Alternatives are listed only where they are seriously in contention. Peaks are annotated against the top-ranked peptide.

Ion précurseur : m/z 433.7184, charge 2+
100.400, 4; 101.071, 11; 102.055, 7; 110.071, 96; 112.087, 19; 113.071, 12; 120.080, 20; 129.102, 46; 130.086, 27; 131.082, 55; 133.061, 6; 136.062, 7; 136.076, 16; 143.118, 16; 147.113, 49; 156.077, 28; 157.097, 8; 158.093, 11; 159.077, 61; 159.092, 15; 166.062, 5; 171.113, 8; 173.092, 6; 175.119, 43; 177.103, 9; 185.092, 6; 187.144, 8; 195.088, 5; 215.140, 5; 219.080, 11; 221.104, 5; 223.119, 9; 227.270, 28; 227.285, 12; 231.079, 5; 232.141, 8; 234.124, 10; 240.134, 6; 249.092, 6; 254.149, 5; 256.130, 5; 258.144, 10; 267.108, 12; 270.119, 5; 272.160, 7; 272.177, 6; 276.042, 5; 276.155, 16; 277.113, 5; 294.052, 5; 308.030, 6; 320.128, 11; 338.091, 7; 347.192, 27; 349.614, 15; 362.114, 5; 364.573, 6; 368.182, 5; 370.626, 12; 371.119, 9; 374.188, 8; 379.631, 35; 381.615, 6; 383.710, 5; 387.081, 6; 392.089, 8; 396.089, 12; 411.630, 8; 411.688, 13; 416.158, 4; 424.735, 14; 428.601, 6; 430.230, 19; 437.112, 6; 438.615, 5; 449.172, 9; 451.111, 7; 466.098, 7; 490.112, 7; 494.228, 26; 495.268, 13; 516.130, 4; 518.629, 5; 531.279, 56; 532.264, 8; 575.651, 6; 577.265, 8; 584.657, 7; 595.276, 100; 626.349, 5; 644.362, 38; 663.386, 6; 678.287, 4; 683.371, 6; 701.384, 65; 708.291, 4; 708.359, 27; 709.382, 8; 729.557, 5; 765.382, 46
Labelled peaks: 595.276 [y5], 701.384 [y7-CH4SO], 159.077 [b2], 531.279 [y5-CH4SO], 131.082 [a2], 147.113 [y1], 765.382 [y7], 129.102 [y1-H2O], 644.362 [y6-CH4SO], 708.359 [y6], 130.086 [y1-NH3], 347.192 [y3], 494.228 [y4], 430.230 [y4-CH4SO], 276.155 [y2], 320.128 [int(TM(ox)A)], 258.144 [y2-H2O], 449.172 [int(TM(ox)AE)], 374.188 [y7-H2O^2], 577.265 [y5-H2O], 272.160 [b3], 102.055 [imm E], 254.149 [b3-H2O]
Leading candidate: TGLTM(ox)AEK
Conf.: 99%
Other contenders: none
Molecular formula: C35H63N9O14S | Monoisotopic mass: 865.4215 Da | Precursor error: +0.8 ppm | Share of listed intensity explained: 48% | Measured neutral mass: 865.422 Da | Specificity: one end was not made by the enzyme | Residues whose order the peaks leave open: none

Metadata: The digestion used trypsin. Tandem mass spectra were obtained by HCD.